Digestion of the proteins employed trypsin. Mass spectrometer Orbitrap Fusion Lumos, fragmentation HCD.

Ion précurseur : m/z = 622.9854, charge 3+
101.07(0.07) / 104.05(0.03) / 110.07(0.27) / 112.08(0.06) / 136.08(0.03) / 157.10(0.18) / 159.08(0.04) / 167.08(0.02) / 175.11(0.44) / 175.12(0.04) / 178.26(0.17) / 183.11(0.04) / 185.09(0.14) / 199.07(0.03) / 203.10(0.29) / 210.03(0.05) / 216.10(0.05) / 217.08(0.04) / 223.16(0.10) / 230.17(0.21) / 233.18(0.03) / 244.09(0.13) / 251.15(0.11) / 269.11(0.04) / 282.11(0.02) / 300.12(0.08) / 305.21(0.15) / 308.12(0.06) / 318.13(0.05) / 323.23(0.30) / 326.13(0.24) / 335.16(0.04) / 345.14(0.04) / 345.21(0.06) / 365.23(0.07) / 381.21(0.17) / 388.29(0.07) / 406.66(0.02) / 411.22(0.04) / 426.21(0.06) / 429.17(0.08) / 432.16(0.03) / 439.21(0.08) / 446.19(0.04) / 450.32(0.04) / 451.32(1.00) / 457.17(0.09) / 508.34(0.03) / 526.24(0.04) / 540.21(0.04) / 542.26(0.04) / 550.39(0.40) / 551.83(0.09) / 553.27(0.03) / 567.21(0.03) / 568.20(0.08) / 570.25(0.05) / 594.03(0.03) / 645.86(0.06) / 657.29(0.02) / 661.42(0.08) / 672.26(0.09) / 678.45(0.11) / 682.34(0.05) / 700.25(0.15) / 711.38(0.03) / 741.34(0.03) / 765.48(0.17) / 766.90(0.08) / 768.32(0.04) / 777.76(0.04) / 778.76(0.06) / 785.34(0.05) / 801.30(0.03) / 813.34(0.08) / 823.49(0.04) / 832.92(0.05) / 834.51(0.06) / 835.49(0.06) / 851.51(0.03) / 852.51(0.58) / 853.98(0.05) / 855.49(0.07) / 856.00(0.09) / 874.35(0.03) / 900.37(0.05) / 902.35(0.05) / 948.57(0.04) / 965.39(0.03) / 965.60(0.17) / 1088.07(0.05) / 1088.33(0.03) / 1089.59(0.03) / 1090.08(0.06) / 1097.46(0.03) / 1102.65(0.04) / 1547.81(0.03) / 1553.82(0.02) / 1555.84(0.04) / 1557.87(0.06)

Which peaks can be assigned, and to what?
{"101.07": "Imm-Q", "104.05": "Imm-M", "110.07": "Imm-H", "175.11": "a2", "185.09": "b2-H2O", "199.07": "internal TD-H2O", "203.10": "b2", "216.10": "internal SQ", "217.08": "internal TD", "223.16": "internal HI-CO", "244.09": "internal DQ", "251.15": "internal HI", "269.11": "internal MH", "300.12": "b3-H2O", "305.21": "cleaved tag", "318.13": "b3", "326.13": "internal GMH", "345.14": "internal TDQ", "432.16": "internal DQMG", "439.21": "internal GMHI", "446.19": "b4", "451.32": "y1", "457.17": "internal MGMH", "550.39": "y2", "551.83": "y7^2+", "645.86": "y9^2+", "661.42": "y3-NH3", "678.45": "y3", "711.38": "y10^2+", "765.48": "y4", "766.90": "y11-NH3^2+", "832.92": "y12^2+", "834.51": "y5-H2O", "835.49": "y5-NH3", "852.51": "y5", "874.35": "a8", "902.35": "b8", "948.57": "y6-NH3", "965.60": "y6", "1102.65": "y7"}

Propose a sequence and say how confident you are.
TTDQMGMHISSQVK(tmtpro)
Reliability: firm

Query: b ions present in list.
b2, b3, b4 and b8.

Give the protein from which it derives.
Titin (Ttn, A2ASS6), residues 780 to 793.